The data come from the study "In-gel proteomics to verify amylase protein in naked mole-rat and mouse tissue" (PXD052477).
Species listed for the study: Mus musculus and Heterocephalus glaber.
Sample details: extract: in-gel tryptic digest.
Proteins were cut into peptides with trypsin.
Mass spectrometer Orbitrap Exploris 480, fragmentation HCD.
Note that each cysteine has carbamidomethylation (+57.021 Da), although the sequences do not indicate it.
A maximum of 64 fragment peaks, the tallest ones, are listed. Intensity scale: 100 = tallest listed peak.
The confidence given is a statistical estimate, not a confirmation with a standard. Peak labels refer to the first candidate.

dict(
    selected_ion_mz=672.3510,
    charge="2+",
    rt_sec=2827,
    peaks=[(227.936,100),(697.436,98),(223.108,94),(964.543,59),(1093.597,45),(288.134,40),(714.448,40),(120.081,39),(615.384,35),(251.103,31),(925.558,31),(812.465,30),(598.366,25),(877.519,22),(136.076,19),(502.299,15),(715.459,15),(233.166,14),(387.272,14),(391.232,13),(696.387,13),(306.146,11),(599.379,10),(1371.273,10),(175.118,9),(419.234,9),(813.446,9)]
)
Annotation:
ion	m/z
immonium Y	136.076
y1	175.118
a2	223.108
b2	251.103
y3	387.272
y4	502.299
y5-NH3	598.366
y5	615.384
y6-NH3	697.436
y6	714.448
y7	877.519
y8	964.543
y9	1093.597
Likeliest peptide: SYESYVLN[+0.9840]IVR
Confidence in the match: highly likely
Formula: C61H94N14O20
Calculated monoisotopic mass: 1342.6769 Da
Bonds covered: 8 of 10
Observed mass: 1342.687 Da